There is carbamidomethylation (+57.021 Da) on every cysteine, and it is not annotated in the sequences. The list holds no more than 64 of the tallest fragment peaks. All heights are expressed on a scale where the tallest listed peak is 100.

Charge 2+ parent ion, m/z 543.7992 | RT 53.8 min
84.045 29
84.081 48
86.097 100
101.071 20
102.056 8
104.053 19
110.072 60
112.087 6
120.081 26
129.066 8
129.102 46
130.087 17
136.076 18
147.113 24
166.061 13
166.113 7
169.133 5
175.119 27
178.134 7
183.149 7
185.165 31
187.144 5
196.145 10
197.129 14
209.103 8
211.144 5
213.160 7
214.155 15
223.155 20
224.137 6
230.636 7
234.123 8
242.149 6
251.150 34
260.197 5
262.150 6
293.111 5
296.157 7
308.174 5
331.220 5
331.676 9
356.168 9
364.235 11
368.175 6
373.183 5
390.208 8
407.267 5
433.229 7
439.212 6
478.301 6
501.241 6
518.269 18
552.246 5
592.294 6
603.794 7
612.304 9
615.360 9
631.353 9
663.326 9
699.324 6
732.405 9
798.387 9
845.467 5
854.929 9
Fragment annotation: 147.113 y1+ +K | 260.197 y2+ +I | 407.267 y3+ +F | 478.301 y4+ +A | 615.360 y5+ +H | 845.467 y7+ +MV | 242.149 b2+ +QL | 129.102 y1-H2O+ | 130.087 y1-NH3+ | 224.137 b2-H2O+ | 356.168 b3-NH3+ | 592.294 b5-NH3+ | 296.157 b5-H2O++ | 663.326 b6-NH3+ | 331.676 b6-H2O++ | 101.071 a1+ | 214.155 a2+ | 209.103 HA internal | 308.174 VHA internal | 368.175 MVH internal | 439.212 MVHA internal | 84.045 immonium Q-NH3 | 84.081 immonium K-NH3 | 86.097 immonium L/I | 104.053 immonium M | 110.072 immonium H | 120.081 immonium F
Candidates, best first:
1. QLMVHAFIK [probable]
Molecular formula: C51H83N13O11S; Calculated mass: 1085.6056 Da; Cleavages seen: 6 of 8; Protein's organism: Felis catus; Precursor neutral mass: 1085.584 Da
Probably mixed in: KYEMFAQTLQQSR, charge 3, m/z 543.94; its peaks: 175.119 y1+ | 262.150 y2+ | 390.208 y3+ | 518.269 y4+ | 552.246 b4+ | 631.353 y5+

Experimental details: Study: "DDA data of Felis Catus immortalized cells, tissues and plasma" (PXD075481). The sample is from Felis catus. Sample details: material: brain tissue; health: healthy. For digestion, trypsin was used. Instrument: Q Exactive HF (fragmentation by HCD).